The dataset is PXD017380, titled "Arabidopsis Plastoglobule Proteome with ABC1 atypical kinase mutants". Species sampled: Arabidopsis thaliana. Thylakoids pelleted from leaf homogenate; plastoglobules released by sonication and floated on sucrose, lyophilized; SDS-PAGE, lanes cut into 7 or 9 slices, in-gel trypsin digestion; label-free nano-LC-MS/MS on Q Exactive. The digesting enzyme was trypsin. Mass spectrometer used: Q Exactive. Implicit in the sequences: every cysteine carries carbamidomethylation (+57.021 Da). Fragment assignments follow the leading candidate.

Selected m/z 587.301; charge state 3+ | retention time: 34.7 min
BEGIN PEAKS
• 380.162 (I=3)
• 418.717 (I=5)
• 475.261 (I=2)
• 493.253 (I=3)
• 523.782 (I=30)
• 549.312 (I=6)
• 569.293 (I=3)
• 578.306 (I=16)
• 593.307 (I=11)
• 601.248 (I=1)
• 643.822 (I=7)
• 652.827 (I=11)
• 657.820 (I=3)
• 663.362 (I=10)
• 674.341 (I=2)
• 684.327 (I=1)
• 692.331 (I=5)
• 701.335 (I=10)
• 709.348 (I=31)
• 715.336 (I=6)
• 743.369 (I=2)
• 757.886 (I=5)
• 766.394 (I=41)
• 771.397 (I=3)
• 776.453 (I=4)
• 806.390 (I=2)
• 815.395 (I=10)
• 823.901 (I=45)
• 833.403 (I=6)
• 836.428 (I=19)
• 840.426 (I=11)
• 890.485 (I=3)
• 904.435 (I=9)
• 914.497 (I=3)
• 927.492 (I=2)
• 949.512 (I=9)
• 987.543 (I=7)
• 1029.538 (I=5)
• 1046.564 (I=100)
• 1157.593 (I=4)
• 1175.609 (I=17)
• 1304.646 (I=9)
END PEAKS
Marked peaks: 593.307 = y4, 836.428 = y6 +KD, 418.717 = y6^2, 949.512 = y7 +L, 475.261 = y7^2, 1046.564 = y8 +P, 523.782 = y8^2, 1175.609 = y9 +E, 1304.646 = y10 +E, 652.827 = y10^2, 766.394 = y12^2 +LN, 823.901 = y13^2 +D, 1029.538 = y8-NH3, 1157.593 = y9-H2O, 643.822 = y10-H2O^2, 701.335 = y11-NH3^2, 757.886 = y12-NH3^2, 815.395 = y13-NH3^2, 684.327 = b11-H2O^2
Proposed peptide: LDLNEEPLKDW(+31.99)VTR
Estimated probability: 0.85
Not ruled out: another sequence or form - 0.15
Calculated monoisotopic mass: 1758.8788 Da; Bonds covered: 8 of 13; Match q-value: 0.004; Measured neutral mass: 1758.881 Da; Order not fixed by the main ion series: L3-N4, K9-D10, W11-R14